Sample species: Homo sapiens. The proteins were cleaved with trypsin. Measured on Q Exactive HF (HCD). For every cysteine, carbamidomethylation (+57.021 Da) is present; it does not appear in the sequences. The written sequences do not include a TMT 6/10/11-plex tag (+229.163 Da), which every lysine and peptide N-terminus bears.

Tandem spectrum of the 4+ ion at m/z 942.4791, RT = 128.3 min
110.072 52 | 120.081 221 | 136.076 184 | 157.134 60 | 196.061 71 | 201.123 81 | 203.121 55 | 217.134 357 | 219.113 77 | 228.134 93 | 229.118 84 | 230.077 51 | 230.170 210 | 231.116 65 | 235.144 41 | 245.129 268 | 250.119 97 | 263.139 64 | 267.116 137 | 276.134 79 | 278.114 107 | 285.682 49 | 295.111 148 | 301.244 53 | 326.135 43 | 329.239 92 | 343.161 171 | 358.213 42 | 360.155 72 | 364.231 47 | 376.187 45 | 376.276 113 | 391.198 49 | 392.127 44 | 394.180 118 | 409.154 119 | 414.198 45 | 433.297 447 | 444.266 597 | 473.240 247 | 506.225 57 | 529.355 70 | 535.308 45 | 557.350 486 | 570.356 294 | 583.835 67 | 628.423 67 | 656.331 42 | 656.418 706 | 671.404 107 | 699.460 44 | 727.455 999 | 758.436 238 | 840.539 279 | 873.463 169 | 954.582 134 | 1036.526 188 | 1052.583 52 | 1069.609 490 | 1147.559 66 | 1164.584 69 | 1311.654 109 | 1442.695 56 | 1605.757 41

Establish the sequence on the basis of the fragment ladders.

The precursor m/z of 942.4791 at charge 4+ translates to a neutral mass of 3765.887 Da.

y series, reading in from the C-terminus, initial value water plus a proton (19.018):
y1 376.276: +357.258 = K(+229.16)
y2 433.297: +57.021 = G
y3 570.356: +137.059 = H
y4 671.404: +101.048 = T
y5 758.436: +87.032 = S
y6 873.463: +115.027 = D
y7 1036.526: +163.063 = Y
y8 1164.584: +128.058 = Q
y9 1311.654: +147.070 = F
y10 1442.695: +131.041 = M
y11 1605.757: +163.062 = Y
Remaining mass between the last y ion and MH+: 2161.14 = a gap that this step does not resolve

b fragments, read from the N-terminus, starting with one proton (1.007):
b1 329.239: +328.232 = V with the terminal +229.16
b2 444.266: +115.027 = D
b3 557.350: +113.084 = L/I
b4 656.418: +99.068 = V
b5 727.455: +71.037 = A
b6 840.539: +113.084 = L/I
b7 954.582: +114.043 = N
b8 1069.609: +115.027 = D

The complement of y 1605.757 lies 1092.54 from b 1069.609: a gap that this step does not resolve

Combined: VDLVALND[gap 1092.54]YMFQYDSTHGK. These steps give only the mass of each gap. Mass does not tell L from I, so L stands for either.

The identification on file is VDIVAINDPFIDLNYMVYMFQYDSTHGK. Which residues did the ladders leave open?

- PFIDLNYMV: calculated 1092.531, observed 1092.54
Calculated mass 3765.883 Da; observed 3765.887 Da.

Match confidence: confident
Identified fragments:
110.072,imm H
120.081,imm F
136.076,imm Y
201.123,int DI-CO
203.121,int MV-CO
217.134,int PF-CO
228.134,int IN
229.118,int DI
230.077,int ND
230.170,tag ion
231.116,int MV
235.144,int VY-CO
245.129,int PF
250.119,int NY-CO
263.139,int VY
267.116,int YM-CO
276.134,int FQ
278.114,int NY
285.682,y(3)++
295.111,int YM
301.244,a(1)
329.239,b(1)
343.161,int IND
358.213,int PFI
360.155,int DPF
376.187,int FID
376.276,y(1)
391.198,int LNY
394.180,int YMV
409.154,int NYM
414.198,int AIND
433.297,y(2)
444.266,b(2)
473.240,int DPFI
506.225,int DLNY
529.355,a(3)
557.350,b(3)
570.356,y(3)
628.423,a(4)
656.331,y(9)++
656.418,b(4)
671.404,y(4)
699.460,a(5)
727.455,b(5)
758.436,y(5)
840.539,b(6)
873.463,y(6)
954.582,b(7)
1036.526,y(7)
1052.583,b(8)-NH3
1069.609,b(8)
1147.559,y(8)-NH3
1164.584,y(8)
1311.654,y(9)
1442.695,y(10)
1605.757,y(11)